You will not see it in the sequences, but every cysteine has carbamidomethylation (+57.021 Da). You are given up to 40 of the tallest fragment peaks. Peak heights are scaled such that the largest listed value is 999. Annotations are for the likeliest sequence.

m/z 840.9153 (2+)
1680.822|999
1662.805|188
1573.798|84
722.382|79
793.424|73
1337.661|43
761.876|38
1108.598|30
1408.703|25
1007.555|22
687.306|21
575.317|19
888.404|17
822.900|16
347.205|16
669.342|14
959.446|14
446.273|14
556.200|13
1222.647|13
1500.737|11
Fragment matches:
347.205 y3
446.273 y4
556.200 b6-NH3
575.317 y5
669.342 y11 2+
722.382 y6
761.876 y13 2+
793.424 y7
888.404 b8
959.446 b9
1007.555 y8
1108.598 y9
1222.647 y10
1337.661 y11
1408.703 y12
1680.822 p
Possible sequences: {"GTNADNTK(+86.04)AFEVTAR": "90%"}
Elemental formula: C70H113N21O27; Theoretical neutral mass: 1679.8115 Da; Matched intensity: 82%; Backbone bonds with an ion: 11 of 14; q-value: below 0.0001; From protein: Villin-1 (Vil1, Q62468); Position in protein: 522-536; Species: Mus musculus; Measured neutral mass: 1679.816 Da

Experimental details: Organism of origin: Mus musculus. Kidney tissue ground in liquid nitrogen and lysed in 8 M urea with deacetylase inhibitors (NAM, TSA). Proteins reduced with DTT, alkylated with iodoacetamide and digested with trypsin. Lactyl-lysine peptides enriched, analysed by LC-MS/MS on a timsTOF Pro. Recorded for this sample: material: kidney. The digesting enzyme was trypsin. Instrument used: timsTOF Pro. Fragment peaks have been charge-reduced to 1+ wherever their charge could be determined.